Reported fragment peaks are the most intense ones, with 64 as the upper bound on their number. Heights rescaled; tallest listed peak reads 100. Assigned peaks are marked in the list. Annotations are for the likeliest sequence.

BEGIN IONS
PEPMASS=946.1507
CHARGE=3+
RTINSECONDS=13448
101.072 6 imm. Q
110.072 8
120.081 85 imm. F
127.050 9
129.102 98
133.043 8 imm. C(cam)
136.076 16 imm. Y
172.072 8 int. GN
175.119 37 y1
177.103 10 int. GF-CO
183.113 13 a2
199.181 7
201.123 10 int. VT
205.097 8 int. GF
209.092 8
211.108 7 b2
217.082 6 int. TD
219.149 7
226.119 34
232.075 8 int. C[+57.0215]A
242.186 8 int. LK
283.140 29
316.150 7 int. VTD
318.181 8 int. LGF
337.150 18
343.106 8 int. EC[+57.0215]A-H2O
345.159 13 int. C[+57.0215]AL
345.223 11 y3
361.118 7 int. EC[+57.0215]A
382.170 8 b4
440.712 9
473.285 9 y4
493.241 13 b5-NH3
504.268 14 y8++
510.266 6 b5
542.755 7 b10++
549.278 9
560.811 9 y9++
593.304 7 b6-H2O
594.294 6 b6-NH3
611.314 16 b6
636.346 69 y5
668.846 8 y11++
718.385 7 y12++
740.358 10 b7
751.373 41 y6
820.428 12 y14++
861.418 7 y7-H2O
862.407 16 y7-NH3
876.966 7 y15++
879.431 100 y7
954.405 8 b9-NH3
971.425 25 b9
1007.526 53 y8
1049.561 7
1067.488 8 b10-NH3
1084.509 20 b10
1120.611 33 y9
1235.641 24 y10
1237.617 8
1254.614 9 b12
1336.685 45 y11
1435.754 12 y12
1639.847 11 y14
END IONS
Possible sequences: {"[-17.0265]-QVGNKTEC[+57.0215]ALLGFVTDLKQDYQAVR": "confident"}
Mods: cyclisation to pyroglutamate on the N-terminus and carbamidomethylation on C8 | Elemental formula: C124H198N34O40S | Precursor mass error: +2.7 ppm | Protein's organism: Homo sapiens | Measured neutral mass: 2835.430 Da | Order taken from the database: Q1-V2, G3-N4, C8-A9, A23-V24

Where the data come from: Sample organism: Homo sapiens. Experimental condition: material: primary fibroblasts; treatment: interleukin 1-beta; extract: cytoplasmic fraction; method: Q Exactive, data-dependent, label-free. Proteolytic enzyme: trypsin. Fragmented using HCD.